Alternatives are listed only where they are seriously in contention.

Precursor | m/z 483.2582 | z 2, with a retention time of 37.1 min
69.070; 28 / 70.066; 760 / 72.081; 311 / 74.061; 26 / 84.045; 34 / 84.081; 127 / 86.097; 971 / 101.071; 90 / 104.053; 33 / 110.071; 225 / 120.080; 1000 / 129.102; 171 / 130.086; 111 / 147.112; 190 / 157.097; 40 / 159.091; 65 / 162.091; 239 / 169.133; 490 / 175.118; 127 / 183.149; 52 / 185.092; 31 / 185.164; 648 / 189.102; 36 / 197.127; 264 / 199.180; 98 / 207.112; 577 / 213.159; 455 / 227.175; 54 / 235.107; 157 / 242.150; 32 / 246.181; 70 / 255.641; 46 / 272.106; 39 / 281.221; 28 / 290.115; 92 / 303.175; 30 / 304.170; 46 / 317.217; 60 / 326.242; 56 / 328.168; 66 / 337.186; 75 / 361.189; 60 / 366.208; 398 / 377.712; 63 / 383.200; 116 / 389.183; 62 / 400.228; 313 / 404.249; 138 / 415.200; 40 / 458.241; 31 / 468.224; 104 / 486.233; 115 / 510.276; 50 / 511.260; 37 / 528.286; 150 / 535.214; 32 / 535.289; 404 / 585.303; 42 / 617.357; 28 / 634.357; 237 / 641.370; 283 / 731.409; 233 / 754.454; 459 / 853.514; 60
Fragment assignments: 70.066 Imm-P, 72.081 Imm-V, 84.081 Imm-K-NH3, 104.053 Imm-M, 120.080 Imm-F, 129.102 y1-H2O, 130.086 y1-NH3, 147.112 y1, 157.097 int(SP-CO), 169.133 int(PV-CO), 185.092 int(SP), 197.127 int(PV), 207.112 a2, 235.107 b2, 246.181 y2, 272.106 int(MSA-H2O), 290.115 int(MSA), 317.217 y3, 328.168 int(PVM), 366.208 y7^2, 389.183 int(VMSA), 404.249 y4, 415.200 int(SPVM), 486.233 int(PVMSA), 535.289 y5, 585.303 int(PVMSAV), 634.357 y6, 731.409 y7
Leading candidate: FSPVMSAVK, probability 0.99
Modifications: none
Mass error: -3.5 ppm
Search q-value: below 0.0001
Protein match: Phosphoribosylformylglycinamidine synthase subunit PurQ (purQ, A0A0K2G9V6)
Residues: 65-73
Measured neutral mass: 964.502 Da
Residues whose order the peaks leave open: F1-S2
Probably mixed in: IVILQPGAR (2+), giving 175.118 y1, 213.159 b2, 303.175 y3, 326.242 b3, 400.228 y4, 528.286 y5, 641.370 y6, 754.454 y7

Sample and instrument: The material is from Nitrospira moscoviensis. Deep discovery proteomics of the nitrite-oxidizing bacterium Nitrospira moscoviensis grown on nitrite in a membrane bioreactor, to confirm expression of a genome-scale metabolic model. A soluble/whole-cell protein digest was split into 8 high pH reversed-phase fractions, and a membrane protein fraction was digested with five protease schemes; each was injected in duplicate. The sample: run type: fraction series; strain: M-1; genome: NZ_CP011801.1; material: cells; medium: NOB mineral salts medium with nitrite; setting: membrane bioreactor, steady state; extract: soluble protein fraction, high pH reversed-phase fractionated; fraction: high pH fraction 6. The sample was digested using trypsin. Instrument: Q Exactive.